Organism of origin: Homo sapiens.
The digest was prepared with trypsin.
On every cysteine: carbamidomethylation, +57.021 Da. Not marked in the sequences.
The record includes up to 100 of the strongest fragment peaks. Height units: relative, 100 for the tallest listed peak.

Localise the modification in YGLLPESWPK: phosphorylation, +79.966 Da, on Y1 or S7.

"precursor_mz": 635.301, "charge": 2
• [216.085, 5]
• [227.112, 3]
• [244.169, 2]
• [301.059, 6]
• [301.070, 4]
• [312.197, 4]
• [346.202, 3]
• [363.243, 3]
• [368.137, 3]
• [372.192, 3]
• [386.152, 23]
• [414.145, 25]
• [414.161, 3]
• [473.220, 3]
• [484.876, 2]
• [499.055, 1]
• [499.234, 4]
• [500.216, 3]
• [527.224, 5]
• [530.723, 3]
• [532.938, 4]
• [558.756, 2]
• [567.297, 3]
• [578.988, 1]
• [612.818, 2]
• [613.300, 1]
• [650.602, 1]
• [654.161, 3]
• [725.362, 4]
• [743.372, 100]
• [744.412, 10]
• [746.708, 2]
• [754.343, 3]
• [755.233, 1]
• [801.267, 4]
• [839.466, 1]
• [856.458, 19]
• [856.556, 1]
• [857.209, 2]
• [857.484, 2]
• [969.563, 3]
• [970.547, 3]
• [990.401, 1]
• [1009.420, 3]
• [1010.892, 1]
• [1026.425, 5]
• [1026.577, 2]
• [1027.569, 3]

The site is Y1: Y(+79.97)GLLPESWPK. Take b3 at 414.145, y6 at 743.372 and y7 at 856.458: this evidence fits Y1 and not S7.

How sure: confident
Fragment assignments: y6 at 743.372, b3 at 414.145, a3 at 386.152, y7 at 856.458, b2 at 301.059, b4 at 527.224, b8 at 1026.425, a4 at 499.234, y6-H2O at 725.362, internal PESW at 500.216, y6++ at 372.192, y9 at 1026.577, y2 at 244.169